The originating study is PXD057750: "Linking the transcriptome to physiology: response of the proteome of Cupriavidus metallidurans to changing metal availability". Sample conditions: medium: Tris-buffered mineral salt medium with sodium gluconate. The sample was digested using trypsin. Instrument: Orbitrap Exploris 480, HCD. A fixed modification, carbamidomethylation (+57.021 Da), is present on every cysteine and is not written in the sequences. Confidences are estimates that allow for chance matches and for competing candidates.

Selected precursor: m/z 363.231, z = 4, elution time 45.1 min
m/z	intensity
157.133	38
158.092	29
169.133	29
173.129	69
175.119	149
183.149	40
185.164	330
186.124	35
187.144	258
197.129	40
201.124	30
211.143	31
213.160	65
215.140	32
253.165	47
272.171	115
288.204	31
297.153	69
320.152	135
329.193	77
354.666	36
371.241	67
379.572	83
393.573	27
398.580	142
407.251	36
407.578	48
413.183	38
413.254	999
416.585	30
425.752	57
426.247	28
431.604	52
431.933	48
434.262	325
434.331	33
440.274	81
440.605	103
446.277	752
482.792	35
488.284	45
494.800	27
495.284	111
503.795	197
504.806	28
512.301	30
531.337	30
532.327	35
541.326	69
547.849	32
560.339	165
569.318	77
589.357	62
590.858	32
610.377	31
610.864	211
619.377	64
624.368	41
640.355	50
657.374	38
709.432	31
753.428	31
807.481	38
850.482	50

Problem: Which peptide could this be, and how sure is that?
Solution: IVTIRPLAGTRPR, confident, 99%

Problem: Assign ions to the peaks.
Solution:
175.119,y1
272.171,y2
657.374,y6
329.193,y6 2+
434.262,y8 2+
379.572,y10 3+
619.377,y11 2+
413.254,y11 3+
446.277,y12 3+
213.160,b2
158.092,y1-NH3
569.318,y5-NH3
640.355,y6-NH3
850.482,y8-NH3
425.752,y8-NH3 2+
503.795,y9-NH3 2+
560.339,y10-NH3 2+
610.377,y11-H2O 2+
610.864,y11-NH3 2+
185.164,a2
173.129,VT-CO internal
183.149,PL-CO internal
187.144,TI-CO internal
197.129,TI-H2O internal
201.124,VT internal
211.143,PL internal
215.140,TI internal
371.241,TIR internal

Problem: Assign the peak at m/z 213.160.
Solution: The identity of the m/z 213.160 peak is b2: the first 2 residues (IV), charge 1+.

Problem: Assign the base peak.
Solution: The ion at m/z 413.254 is y11 3+, corresponding to the last 11 residues (TIRPLAGTRPR), charge 3+.

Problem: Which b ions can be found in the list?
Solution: b2.